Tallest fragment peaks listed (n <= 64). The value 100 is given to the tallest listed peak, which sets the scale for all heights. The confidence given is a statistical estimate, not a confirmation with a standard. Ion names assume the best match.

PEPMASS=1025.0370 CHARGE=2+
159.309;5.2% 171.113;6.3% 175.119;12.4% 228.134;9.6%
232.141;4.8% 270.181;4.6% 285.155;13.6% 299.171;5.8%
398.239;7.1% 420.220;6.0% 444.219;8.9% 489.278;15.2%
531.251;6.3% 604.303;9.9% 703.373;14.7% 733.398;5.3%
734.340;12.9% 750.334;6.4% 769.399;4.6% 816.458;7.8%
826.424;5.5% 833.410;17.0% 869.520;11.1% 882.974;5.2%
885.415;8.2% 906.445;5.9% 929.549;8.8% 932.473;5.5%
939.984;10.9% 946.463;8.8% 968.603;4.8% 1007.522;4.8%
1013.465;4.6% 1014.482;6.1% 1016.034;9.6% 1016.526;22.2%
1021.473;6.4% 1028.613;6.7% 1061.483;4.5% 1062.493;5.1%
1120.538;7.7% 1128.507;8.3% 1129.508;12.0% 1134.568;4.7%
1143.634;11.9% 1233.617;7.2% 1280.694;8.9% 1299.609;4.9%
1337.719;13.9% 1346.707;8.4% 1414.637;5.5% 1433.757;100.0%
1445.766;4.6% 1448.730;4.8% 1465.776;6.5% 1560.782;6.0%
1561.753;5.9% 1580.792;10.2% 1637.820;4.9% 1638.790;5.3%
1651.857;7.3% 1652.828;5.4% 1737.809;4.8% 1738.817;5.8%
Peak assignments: [(171.113, "b2"), (175.119, "y1"), (228.134, "NL internal"), (285.155, "b3"), (299.171, "NLA internal"), (398.239, "b4"), (489.278, "y4"), (604.303, "y5"), (703.373, "y6"), (733.398, "y13^2+"), (816.458, "y7"), (826.424, "y15^2+"), (882.974, "y16^2+"), (906.445, "b9"), (929.549, "y8"), (939.984, "y17^2+"), (1016.034, "parent-H2O^2+"), (1016.526, "parent-NH3^2+"), (1021.473, "b10"), (1028.613, "y9"), (1120.538, "b11"), (1143.634, "y10"), (1233.617, "b12"), (1280.694, "y11"), (1337.719, "y12"), (1346.707, "b13"), (1445.766, "b14"), (1448.730, "y13-NH3"), (1465.776, "y13"), (1560.782, "b15"), (1580.792, "y14"), (1651.857, "y15")]
Peptide: AVNLADQGHDVLIVDNLSR
ID confidence: 99%
Formula: C87H145N27O30
Explained intensity: 48%
Bonds covered: 15 of 18
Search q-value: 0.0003
Stretches of unproven order: A1-V2, N16-S18

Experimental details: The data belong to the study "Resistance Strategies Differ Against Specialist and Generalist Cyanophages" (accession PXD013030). Sample conditions: organism: Synechococcus; treatment: cyanophage infection. Proteins were proteolysed with trypsin. Fragment spectra were generated by HCD and measured on Q Exactive.